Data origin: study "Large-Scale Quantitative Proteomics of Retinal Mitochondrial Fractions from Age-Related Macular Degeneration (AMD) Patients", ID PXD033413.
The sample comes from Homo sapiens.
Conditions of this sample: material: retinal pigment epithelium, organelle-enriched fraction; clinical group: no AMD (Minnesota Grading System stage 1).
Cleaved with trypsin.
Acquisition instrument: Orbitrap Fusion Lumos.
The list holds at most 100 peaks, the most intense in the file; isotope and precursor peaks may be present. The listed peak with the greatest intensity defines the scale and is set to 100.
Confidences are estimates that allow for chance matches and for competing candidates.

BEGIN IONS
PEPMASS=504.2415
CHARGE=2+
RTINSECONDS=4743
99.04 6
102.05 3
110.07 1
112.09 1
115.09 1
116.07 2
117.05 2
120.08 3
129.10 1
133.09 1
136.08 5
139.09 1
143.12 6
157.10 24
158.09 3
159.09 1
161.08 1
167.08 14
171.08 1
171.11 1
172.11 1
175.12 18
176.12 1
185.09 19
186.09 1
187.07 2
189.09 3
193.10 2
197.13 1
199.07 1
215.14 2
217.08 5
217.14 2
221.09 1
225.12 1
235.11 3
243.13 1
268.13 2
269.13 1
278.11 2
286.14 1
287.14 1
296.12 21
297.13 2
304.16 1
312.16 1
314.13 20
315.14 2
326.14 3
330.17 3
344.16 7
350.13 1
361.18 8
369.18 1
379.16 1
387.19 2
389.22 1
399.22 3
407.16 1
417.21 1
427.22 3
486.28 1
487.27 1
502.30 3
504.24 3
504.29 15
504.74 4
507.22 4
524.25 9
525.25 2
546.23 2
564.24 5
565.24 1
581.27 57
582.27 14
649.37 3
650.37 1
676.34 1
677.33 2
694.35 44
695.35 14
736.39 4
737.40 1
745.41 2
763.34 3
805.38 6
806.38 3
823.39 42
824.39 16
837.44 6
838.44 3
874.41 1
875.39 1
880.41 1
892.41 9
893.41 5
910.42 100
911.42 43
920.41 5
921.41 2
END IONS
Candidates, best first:
1. PSELGYGER	99%
Modifications: none; Formula: C43H66N12O16; Theoretical neutral mass: 1006.4720 Da; Backbone bonds with an ion: 8 of 8; Protein's organism: Homo sapiens; Precursor neutral mass: 1006.468 Da; Peptide ends: one end was not made by the enzyme; Residues the ladder does not order: none
Fragment ions:
mz,ion
175.12,y(1)
304.16,y(2)
361.18,y(3)
524.25,y(4)
581.27,y(5)
694.35,y(6)
823.39,y(7)
910.42,y(8)
185.09,b(2)
314.13,b(3)
427.22,b(4)
158.09,y(1)-NH3
287.14,y(2)-NH3
344.16,y(3)-NH3
507.22,y(4)-NH3
564.24,y(5)-NH3
676.34,y(6)-H2O
677.33,y(6)-NH3
805.38,y(7)-H2O
892.41,y(8)-H2O
167.08,b(2)-H2O
296.12,b(3)-H2O
157.10,a(2)
286.14,a(3)
399.22,a(4)
504.24,precursor²⁺
143.12,internal LG-CO
171.11,internal LG
187.07,internal GE
189.09,internal SE-CO
193.10,internal GY-CO
199.07,internal SE-H2O
215.14,internal EL-CO
217.08,internal SE
221.09,internal GY
225.12,internal EL-H2O
243.13,internal EL
278.11,internal GYG
312.16,internal SEL-H2O
330.17,internal SEL
350.13,internal YGE
387.19,internal SELG
407.16,internal GYGE
102.05,E immonium
112.09,R-NH3 immonium
136.08,Y immonium
176.12,y(1) 13C
186.09,b(2) 13C
297.13,b(3)-H2O 13C
315.14,b(3) 13C
504.74,precursor²⁺ 13C
525.25,y(4) 13C
565.24,y(5)-NH3 13C
582.27,y(5) 13C
695.35,y(6) 13C
806.38,y(7)-H2O 13C
824.39,y(7) 13C
893.41,y(8)-H2O 13C
911.42,y(8) 13C